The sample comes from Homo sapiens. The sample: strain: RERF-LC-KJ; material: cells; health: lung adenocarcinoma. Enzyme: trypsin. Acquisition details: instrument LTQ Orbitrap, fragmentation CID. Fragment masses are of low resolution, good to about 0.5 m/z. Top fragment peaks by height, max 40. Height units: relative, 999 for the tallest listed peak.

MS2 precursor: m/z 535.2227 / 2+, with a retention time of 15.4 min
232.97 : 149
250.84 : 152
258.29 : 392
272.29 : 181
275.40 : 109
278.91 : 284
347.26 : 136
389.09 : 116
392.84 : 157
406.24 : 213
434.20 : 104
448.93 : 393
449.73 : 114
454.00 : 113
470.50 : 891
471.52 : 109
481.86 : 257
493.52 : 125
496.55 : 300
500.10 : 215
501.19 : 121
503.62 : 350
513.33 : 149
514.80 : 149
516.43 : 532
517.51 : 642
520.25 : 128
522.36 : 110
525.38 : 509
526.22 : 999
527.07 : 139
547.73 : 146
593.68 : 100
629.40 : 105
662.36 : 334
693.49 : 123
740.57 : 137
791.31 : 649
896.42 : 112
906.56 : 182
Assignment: YDEDEEAAK (prob. 0.98)
Modified residues: none | Molecular formula: C44H64N10O21 | Calculated monoisotopic mass: 1068.4247 Da | Backbone bonds with an ion: 3 of 8 | Protein: Glycogen [starch] synthase, muscle (GYS1, P13807) | Residues: 675-683 | Organism: Homo sapiens | Residues whose order the peaks leave open: D4-K9
Fragment matches: y3-NH3 = 272.29 | b2 = 278.91 | y8 2+ = 454.00 | prec-H2O 2+ = 526.22 | y6 = 662.36 | y7 = 791.31 | y8 = 906.56